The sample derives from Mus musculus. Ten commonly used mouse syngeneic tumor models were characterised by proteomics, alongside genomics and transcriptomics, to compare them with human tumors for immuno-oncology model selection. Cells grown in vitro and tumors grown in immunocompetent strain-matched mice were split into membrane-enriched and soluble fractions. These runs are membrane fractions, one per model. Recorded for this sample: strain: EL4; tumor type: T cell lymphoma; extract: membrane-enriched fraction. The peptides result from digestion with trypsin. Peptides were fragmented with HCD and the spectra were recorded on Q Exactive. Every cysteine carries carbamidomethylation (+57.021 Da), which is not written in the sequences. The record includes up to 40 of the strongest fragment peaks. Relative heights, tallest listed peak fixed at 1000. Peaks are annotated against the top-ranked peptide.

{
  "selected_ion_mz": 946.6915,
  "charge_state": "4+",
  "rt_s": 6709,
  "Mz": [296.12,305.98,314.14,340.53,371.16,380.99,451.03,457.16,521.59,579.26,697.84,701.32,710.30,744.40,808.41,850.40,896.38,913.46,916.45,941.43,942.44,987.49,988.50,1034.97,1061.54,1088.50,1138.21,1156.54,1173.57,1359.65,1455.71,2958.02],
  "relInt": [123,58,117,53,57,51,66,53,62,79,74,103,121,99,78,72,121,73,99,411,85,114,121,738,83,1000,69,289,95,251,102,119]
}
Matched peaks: {"y6": 744.40, "y8 +GD": 916.45, "y9 +A": 987.49, "y10 +W": 1173.57, "y11 +W": 1359.65, "y18 2+": 1034.97, "y21 2+ +GSV": 1156.54, "b8": 941.43, "b9 +F": 1088.50, "b12 2+ +PDT": 701.32, "b18 2+": 942.44, "int. PDT-H2O": 296.12, "int. PDT": 314.14, "int. PASDAH": 579.26, "y9 isotope": 988.50}
Call: AVEFHEDLFPDTAGSVPASDAHMWWAGDNQQVQK, probability 90%
Elemental formula: C168H239N45O54S
Precursor error: +8.2 ppm
Intensity explained: 74%
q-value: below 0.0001
Protein match: Coronin-7 (Coro7, Q9D2V7)
Organism: Mus musculus
Measured neutral mass: 3782.737 Da
Order taken from the database: A1-L8, P10-T12, G14-V16, P17-A18, S19-M23, G27-D28, N29-K34